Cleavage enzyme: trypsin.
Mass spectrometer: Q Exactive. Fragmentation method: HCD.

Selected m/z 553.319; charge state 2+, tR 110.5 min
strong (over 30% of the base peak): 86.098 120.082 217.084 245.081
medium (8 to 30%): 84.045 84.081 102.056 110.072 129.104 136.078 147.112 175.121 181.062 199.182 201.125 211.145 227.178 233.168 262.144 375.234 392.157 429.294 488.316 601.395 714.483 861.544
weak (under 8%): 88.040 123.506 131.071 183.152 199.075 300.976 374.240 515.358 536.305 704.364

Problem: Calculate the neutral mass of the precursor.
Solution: Result 1104.623 Da; calc: (m/z − 1.00728) × 2.

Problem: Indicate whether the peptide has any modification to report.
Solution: No, none.

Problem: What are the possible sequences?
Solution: DEFLLLLDK (firm)

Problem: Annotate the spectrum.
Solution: y1 147.112 | y2 262.144 | y3 375.234 | y4 488.316 | y5 601.395 | y6 714.483 | y7 861.544 | b2 245.081 | y1-H2O 129.104 | a1 88.040 | a2 217.084 | int(LL-CO) 199.182 | int(LL) 227.178 | immonium E-H2O 84.045 | immonium K-NH3 84.081 | immonium L/I 86.098 | immonium E 102.056 | immonium F 120.082

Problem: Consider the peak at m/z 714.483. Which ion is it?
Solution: Peak at m/z 714.483, assigned y6: the last 6 residues (LLLLDK), charge 1+.

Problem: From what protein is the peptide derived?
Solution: Mucosa-associated lymphoid tissue lymphoma translocation protein 1 (MALT1, Q9UDY8), residues 396 to 404.

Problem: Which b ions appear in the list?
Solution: b2.